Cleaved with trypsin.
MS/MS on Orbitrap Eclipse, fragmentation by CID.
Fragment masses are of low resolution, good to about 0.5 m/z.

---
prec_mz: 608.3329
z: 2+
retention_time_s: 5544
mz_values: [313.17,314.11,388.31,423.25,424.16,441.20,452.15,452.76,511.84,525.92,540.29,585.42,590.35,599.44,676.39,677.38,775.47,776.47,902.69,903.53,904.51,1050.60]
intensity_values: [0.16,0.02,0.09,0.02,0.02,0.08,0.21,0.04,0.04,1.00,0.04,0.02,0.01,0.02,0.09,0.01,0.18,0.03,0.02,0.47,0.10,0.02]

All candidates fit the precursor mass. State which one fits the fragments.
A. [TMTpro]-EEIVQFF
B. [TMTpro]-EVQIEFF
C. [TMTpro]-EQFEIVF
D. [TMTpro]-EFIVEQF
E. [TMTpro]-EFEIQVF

[TMTpro]-EEIVQFF, candidate A.

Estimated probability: 0.99
Peak assignments:
313.17 → y2
423.25 → y3-H2O
441.20 → y3
540.29 → y4
676.39 → b3
677.38 → b3 13C
775.47 → b4
776.47 → b4 13C
903.53 → b5
904.51 → b5 13C
1050.60 → b6